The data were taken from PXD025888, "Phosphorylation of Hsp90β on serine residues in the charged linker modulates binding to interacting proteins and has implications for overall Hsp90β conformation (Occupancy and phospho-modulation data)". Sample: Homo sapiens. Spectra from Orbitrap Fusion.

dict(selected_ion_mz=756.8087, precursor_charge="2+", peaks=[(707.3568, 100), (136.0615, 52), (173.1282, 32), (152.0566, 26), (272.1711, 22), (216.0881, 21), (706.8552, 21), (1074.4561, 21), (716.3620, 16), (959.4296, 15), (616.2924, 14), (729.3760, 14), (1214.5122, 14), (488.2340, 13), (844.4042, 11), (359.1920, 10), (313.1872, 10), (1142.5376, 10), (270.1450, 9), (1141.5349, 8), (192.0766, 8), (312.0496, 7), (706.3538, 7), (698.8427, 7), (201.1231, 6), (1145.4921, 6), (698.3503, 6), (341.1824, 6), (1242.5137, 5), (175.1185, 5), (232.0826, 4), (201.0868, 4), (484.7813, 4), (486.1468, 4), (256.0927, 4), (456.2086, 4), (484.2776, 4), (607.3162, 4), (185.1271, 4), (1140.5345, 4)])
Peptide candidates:
  SIS(+79.97)ADDDLQESSR(+10.01) (0.98)
Mass error: +0.8 ppm | Explained intensity: 33% | Bonds covered: 10 of 12 | Source protein: Negative elongation factor E (NELFE, P18615) | Position in protein: 113-125 | Organism: Homo sapiens | Order not shown by the fragments: S1-I2
Peak labels: 185.13 -> y1, 359.19 -> y3, 488.23 -> y4, 616.29 -> y5, 729.38 -> y6, 844.40 -> y7, 959.43 -> y8, 1074.46 -> y9, 1145.49 -> y10, 201.12 -> b2, 1214.51 -> y11-98, 270.15 -> b3-98, 341.18 -> b4-98, 456.21 -> b5-98, 173.13 -> a2